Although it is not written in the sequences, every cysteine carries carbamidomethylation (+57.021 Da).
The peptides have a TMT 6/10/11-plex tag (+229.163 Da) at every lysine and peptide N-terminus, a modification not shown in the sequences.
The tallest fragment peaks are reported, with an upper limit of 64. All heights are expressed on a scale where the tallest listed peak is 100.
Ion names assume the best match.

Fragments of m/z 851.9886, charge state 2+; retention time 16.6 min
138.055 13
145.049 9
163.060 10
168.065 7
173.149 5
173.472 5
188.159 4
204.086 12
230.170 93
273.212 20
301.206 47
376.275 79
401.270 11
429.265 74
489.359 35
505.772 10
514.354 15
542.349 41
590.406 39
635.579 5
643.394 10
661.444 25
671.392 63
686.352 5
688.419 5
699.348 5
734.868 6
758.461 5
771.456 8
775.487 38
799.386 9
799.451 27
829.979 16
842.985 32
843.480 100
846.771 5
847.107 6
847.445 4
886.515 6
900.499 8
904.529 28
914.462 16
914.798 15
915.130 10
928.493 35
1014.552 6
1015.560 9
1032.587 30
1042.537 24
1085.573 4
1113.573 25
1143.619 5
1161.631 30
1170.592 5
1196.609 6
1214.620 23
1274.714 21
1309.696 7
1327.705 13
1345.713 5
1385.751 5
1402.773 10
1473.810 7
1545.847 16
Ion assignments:
y1 +K: 376.275
y2 +L: 489.359
y3 +T: 590.406
y4 +A: 661.444
y5 +N: 775.487
y6 +E: 904.529
y7 +Q: 1032.587
y8 +E: 1161.631
y9 +L: 1274.714
y10 +Q: 1402.773
b1 +A: 301.206
b2 +Q: 429.265
b3 +L: 542.349
b4 +E: 671.392
b5 +Q: 799.451
b6 +E: 928.493
b7 +N: 1042.537
b8 +A: 1113.573
b9 +T: 1214.620
b10 +L: 1327.705
y5-17: 758.461
y6-18: 886.515
y7-17: 1015.560
y8-18: 1143.619
y10-17: 1385.751
b9-18: 1196.609
b10-18: 1309.696
a1: 273.212
a2: 401.270
a3: 514.354
a4: 643.394
a5: 771.456
a6: 900.499
a8: 1085.573
precursor-18^2+: 842.985
precursor-17^2+: 843.480
intact tag: 230.170
Possible identities:
  AQLEQENATLK, 0.99
PTMs: only the fixed ones
Precursor mass error: -2.4 ppm
Matched intensity: 83%
Backbone bonds with an ion: 10 of 10
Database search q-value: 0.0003
Protein match: Putative microtubule binding protein (CTHT_0022150, G0S410)
Position in protein: 174-184

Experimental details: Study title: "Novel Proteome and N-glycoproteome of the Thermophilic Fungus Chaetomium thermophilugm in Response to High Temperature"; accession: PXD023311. Taxonomy: Thermochaetoides thermophila. Sample details: strain: CGMCC 3.17990; material: mycelium; medium: CCM medium; time: 3 days growth; temperature: 30, 50 and 55 °C mixed in one TMT set; fraction: 11. Enzyme: trypsin. The measurements used Q Exactive Plus as the mass spectrometer and HCD for fragmentation.